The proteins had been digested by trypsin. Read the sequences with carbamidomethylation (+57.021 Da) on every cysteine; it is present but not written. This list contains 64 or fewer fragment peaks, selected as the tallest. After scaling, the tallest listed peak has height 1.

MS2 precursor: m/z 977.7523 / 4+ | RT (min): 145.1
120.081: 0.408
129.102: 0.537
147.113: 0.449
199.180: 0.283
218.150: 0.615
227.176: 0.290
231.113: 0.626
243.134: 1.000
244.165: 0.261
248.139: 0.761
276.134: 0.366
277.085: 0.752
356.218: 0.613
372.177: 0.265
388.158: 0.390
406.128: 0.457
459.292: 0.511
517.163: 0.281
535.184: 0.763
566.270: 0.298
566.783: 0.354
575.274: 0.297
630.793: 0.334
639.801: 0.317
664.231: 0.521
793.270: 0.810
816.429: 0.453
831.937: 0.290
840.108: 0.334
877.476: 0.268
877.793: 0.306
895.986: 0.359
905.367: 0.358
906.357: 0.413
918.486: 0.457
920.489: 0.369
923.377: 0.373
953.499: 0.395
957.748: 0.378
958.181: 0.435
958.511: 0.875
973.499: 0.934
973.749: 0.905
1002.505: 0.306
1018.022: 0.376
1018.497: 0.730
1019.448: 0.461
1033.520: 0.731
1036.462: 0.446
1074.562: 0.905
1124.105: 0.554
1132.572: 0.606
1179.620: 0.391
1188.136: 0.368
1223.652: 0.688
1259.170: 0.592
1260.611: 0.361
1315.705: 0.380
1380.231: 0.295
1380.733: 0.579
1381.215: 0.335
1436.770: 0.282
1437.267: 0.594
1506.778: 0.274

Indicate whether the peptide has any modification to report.
Yes, the peptide bears oxidation on M4.

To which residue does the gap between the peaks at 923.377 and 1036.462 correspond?
The step is 113.085; leucine or isoleucine (L/I) has residue mass 113.084 and matches it.

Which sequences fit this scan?
QFEM[+15.9949]EELILELAAQVLEDKGVGFGLVDSEKDAAVAK
Confidence: 99%

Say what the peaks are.
243.134 internal EL, 973.499 prec-17^4, 973.749 prec-17^4 M+1, 1074.562 y21^2, 958.511 y28^3 M+1, 793.270 b6-17, 535.184 b4-17, 248.139 a2, 277.085 internal EM[+15.9949], 1033.520 y10, 1223.652 y24^2, 218.150 y2, 356.218 internal ELI, 1132.572 y11, 1437.267 y28^2 M+1, 1259.170 y25^2, 1380.733 y27^2 M+1, 1124.105 y22^2, 129.102 y1-18, 664.231 b5-17, 459.292 y5, 1019.448 b8-17, 406.128 internal EM[+15.9949]E, 918.486 y9, 147.113 y1, 1036.462 b8, 958.181 y28^3, 906.357 b7-17, 120.081 F immonium, 953.499 y19^2, 1179.620 y23-17^2, 1315.705 y26^2, 1018.022 y20^2, 923.377 b7, 920.489 y27^3, 1188.136 y23^2, 276.134 b2, 895.986 y18^2, 905.367 b7-18, 1380.231 y27^2, 227.176 internal LI, 831.937 y17^2, 199.180 internal LI-28, 1436.770 y28^2, 1506.778 y15, 877.476 y26^3, 372.177 internal EEL